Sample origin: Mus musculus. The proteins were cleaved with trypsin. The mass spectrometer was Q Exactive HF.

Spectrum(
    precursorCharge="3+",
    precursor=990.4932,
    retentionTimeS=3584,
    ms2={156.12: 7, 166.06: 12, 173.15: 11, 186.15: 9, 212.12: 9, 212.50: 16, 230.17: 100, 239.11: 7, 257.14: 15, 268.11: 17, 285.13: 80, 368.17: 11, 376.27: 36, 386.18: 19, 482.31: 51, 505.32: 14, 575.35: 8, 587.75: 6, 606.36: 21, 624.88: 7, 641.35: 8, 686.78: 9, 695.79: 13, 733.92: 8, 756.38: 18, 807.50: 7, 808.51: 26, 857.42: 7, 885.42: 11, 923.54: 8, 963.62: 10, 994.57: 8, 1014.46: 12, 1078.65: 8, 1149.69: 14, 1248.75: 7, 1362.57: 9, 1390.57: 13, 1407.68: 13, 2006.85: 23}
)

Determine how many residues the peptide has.
It contains 21 residues.

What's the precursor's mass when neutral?
Neutral mass: 2968.458 Da; formula: (m/z − 1.00728) × 3.

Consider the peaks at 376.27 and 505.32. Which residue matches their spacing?
The observed gap, 129.05, agrees with the residue mass of glutamate (E), 129.04.

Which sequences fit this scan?
FHTVRDEEC[Carbamidomethyl]SELSMVADK[TMT6plex]TEK[TMT6plex] (confidence 99%)

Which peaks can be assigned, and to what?
230.17,cleaved tag
285.13,b2
482.31,y4++
376.27,y1
2006.85,b17
606.36,y3
386.18,b3
756.38,b6
257.14,a2
1149.69,y6
505.32,y2
1390.57,b11
695.79,b11++
1014.46,b8
368.17,b3-H2O
885.42,b7
963.62,y4
1362.57,a11
686.78,b11-H2O++
1078.65,y5
733.92,y9++
575.35,y6++
641.35,b5
239.11,int. HT
1248.75,y7
857.42,a7
624.88,y7++
587.75,b9++

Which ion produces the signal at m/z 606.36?
At m/z 606.36: y3, corresponding to the last 3 residues (TEK), charge 1+.

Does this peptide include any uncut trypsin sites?
Missed sites: 2, after R5 and K18.

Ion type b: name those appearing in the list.
b2, b3, b5, b6, b7, b8, b9, b11 and b17.